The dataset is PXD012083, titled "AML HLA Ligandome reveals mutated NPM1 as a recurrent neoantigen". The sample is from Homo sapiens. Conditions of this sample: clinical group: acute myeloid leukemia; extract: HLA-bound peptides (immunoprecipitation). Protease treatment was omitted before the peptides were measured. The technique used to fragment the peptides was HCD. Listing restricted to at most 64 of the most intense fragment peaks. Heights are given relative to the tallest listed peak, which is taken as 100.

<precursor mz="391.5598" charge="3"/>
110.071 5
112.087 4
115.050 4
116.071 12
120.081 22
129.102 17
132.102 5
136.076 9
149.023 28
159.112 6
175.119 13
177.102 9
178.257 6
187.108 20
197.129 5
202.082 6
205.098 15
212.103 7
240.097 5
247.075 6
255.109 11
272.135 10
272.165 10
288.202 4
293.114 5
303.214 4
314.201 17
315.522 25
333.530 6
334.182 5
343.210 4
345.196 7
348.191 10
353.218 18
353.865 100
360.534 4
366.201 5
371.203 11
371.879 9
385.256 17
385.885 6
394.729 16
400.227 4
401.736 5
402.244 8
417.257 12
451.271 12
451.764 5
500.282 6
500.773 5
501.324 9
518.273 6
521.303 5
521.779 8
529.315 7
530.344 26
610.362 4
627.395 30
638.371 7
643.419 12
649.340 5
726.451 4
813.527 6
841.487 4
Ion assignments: y(1) +I 132.10, y(2) +R 288.20, y(3) +P 385.26, y(6)(2+) +FNR 401.74, y(7)(2+) +V 451.27, y(8)(3+) +R 353.22, b(2) +DR 272.14, b(3) +V 371.20, b(4) +F 518.27, y(5)-17 638.37, b(2)-17 255.11, b(3)-18(2+) 177.10, a(3) 343.21, precursor-17(3+) 385.89, immonium R-17 112.09, immonium F 120.08
Candidates:
* DRVFNRPRI (prob. 99%)
Modified residues: none
Molecular formula: C51H85N19O13
Theoretical neutral mass: 1171.6574 Da
Backbone bonds with an ion: 7 of 8
Taxon: Homo sapiens
Neutral mass: 1171.658 Da